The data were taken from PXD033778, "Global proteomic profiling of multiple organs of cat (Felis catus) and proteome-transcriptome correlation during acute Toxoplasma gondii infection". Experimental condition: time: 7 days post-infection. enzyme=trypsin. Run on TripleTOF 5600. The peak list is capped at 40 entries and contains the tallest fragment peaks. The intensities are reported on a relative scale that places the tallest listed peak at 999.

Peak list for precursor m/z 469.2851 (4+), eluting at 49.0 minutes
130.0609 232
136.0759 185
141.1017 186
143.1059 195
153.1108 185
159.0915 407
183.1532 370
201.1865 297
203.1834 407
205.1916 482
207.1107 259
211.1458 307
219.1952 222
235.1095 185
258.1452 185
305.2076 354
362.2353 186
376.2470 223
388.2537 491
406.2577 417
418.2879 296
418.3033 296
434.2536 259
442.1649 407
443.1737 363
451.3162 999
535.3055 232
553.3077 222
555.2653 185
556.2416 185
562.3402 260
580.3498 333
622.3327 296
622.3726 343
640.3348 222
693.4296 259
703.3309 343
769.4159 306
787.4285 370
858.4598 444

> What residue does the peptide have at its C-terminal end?
Lysine [K].

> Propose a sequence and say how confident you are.
[+304.2054]-TFSFAIPLIEK[+304.2054] (prob. 99%)

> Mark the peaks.
451.3162 y1
858.4598 b5
406.2577 b1
787.4285 b4
580.3498 y2
769.4159 b4-H2O
562.3402 y2-H2O

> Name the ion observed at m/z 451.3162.
That's y1 at m/z 451.3162, in other words the last residue (K), charge 1+.

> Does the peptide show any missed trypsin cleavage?
Missed cleavages: none.

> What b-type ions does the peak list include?
b1, b4 and b5.